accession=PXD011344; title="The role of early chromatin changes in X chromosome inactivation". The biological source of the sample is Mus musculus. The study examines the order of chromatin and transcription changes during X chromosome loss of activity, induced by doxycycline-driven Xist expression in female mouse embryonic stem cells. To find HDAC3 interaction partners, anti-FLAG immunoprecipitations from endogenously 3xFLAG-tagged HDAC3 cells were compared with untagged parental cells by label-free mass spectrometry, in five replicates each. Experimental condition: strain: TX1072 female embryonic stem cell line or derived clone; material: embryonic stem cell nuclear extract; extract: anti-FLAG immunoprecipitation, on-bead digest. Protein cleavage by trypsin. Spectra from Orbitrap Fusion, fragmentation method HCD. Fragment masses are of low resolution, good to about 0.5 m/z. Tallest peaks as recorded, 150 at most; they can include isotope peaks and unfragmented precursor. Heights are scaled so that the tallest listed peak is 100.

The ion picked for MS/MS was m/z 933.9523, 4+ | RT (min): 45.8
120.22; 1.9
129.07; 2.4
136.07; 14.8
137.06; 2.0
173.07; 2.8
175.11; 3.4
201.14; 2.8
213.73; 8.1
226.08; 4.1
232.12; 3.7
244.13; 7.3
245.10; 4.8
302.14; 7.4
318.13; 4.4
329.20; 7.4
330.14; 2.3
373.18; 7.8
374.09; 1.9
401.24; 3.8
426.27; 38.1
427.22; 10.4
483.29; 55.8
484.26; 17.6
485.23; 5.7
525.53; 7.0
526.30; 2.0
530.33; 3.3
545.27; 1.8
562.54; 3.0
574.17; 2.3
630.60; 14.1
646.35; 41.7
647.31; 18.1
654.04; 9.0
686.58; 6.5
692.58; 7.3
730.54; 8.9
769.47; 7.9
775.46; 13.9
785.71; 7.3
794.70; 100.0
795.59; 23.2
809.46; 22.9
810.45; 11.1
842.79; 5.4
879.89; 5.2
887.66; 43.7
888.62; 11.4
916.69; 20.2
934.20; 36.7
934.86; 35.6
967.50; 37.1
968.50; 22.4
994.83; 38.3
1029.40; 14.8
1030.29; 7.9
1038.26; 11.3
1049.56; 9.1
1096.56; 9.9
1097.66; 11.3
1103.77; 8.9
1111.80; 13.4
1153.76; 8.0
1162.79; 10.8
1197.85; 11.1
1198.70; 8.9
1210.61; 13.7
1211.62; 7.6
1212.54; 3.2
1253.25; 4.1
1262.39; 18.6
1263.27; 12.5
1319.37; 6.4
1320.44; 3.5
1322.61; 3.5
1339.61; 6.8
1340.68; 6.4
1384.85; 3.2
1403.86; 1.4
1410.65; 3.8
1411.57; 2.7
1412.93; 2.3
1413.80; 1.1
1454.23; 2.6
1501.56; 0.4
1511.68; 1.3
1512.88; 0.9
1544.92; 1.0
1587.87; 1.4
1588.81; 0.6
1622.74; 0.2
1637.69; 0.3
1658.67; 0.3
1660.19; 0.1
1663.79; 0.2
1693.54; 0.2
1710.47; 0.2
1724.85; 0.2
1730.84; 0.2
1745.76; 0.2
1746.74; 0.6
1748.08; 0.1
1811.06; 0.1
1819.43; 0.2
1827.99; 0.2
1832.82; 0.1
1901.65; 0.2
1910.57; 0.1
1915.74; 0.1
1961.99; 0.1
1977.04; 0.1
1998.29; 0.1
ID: VTFHNKGQHPLSIQPM(+15.99)GVSFTAENEGTYYGPPGR
Confidence: 99%
Molecular formula: C166H246N46O51S; Error: +0.3 ppm; Intensity explained: 65%; Bonds covered: 20 of 33; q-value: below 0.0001; From protein: Ceruloplasmin (Cp, Q61147); Species: Mus musculus; Neutral mass: 3731.780 Da
Fragment annotation: [(175.11, "y1"), (232.12, "y2"), (329.20, "y3"), (426.27, "y4"), (213.73, "y4 2+"), (483.29, "y5"), (646.35, "y6"), (809.46, "y7"), (967.50, "y9"), (1096.56, "y10"), (1210.61, "y11"), (1339.61, "y12"), (1410.65, "y13"), (1511.68, "y14"), (1745.76, "y16"), (201.14, "b2"), (1049.56, "b9"), (525.53, "b9 2+"), (730.54, "b13 2+"), (1587.87, "b14"), (794.70, "b14 2+"), (916.69, "b16 2+"), (994.83, "b18 2+"), (1038.26, "b19 2+"), (1111.80, "b20 2+"), (775.46, "b21 3+"), (1197.85, "b22 2+"), (1262.39, "b23 2+"), (1319.37, "b24 2+"), (1322.61, "y12-NH3"), (1253.25, "b23-H2O 2+"), (173.07, "a2"), (630.60, "b11 2+ or b17 3+"), (1029.40, "b19-H2O 2+ or b19-NH3 2+"), (136.07, "imm Y"), (427.22, "y4 iso1"), (484.26, "y5 iso1"), (647.31, "y6 iso1"), (810.45, "y7 iso1"), (968.50, "y9 iso1"), (1211.62, "y11 iso1"), (1340.68, "y12 iso1"), (1411.57, "y13 iso1"), (1588.81, "b14 iso1")]